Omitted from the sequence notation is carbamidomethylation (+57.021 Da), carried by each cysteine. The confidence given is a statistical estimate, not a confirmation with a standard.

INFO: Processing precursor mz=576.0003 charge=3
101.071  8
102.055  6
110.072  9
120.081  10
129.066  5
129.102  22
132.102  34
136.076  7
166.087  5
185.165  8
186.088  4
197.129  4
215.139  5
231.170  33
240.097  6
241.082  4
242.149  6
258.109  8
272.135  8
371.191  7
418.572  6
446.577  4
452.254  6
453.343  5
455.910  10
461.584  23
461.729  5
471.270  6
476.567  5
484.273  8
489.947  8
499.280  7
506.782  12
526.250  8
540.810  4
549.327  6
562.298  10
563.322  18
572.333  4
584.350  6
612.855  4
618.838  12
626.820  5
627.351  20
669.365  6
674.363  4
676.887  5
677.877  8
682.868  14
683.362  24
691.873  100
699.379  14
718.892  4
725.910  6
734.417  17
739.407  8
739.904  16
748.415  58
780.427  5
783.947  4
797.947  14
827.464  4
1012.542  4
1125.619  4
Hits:
- RDAKLDKGQIQEIVL [99%]
Precursor error: +0.3 ppm | Intensity explained: 63% | Cleavages seen: 11 of 14 | Precursor neutral mass: 1724.979 Da
Peak assignments:
101.071  8 "Imm-Q"
102.055  6 "Imm-E"
110.072  9 "n/a"
120.081  10 "n/a"
129.066  5 "n/a"
129.102  22 "n/a"
132.102  34 "y1"
136.076  7 "n/a"
166.087  5 "n/a"
185.165  8 "n/a"
186.088  4 "internal GQ"
197.129  4 "n/a"
215.139  5 "n/a"
231.170  33 "y2"
240.097  6 "internal QE-H2O"
241.082  4 "n/a"
242.149  6 "internal QI"
258.109  8 "internal QE"
272.135  8 "b2"
371.191  7 "internal IQE"
418.572  6 "n/a"
446.577  4 "n/a"
452.254  6 "n/a"
453.343  5 "n/a"
455.910  10 "n/a"
461.584  23 "n/a"
461.729  5 "n/a"
471.270  6 "b4"
476.567  5 "n/a"
484.273  8 "internal IQEI"
489.947  8 "n/a"
499.280  7 "n/a"
506.782  12 "b9++"
526.250  8 "n/a"
540.810  4 "n/a"
549.327  6 "n/a"
562.298  10 "n/a"
563.322  18 "b10++"
572.333  4 "n/a"
584.350  6 "b5"
612.855  4 "n/a"
618.838  12 "b11-NH3++"
626.820  5 "n/a"
627.351  20 "b11++"
669.365  6 "n/a"
674.363  4 "n/a"
676.887  5 "n/a"
677.877  8 "n/a"
682.868  14 "b12-H2O++"
683.362  24 "b12-NH3++"
691.873  100 "b12++"
699.379  14 "b6"
718.892  4 "n/a"
725.910  6 "n/a"
734.417  17 "n/a"
739.407  8 "b13-H2O++"
739.904  16 "b13-NH3++"
748.415  58 "b13++"
780.427  5 "n/a"
783.947  4 "n/a"
797.947  14 "b14++"
827.464  4 "b7"
1012.542  4 "n/a"
1125.619  4 "n/a"

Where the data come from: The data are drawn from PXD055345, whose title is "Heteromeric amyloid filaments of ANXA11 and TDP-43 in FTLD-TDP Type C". Biological source: Homo sapiens. Recorded for this sample: material: prefrontal cortex, sarkosyl-insoluble filament extract; clinical group: FTLD-TDP type C; extract: sarkosyl-insoluble, chymotrypsin digest; fraction: 3. Proteolysis: chymotrypsin. Precursors were fragmented using HCD; instrument: Q Exactive Plus.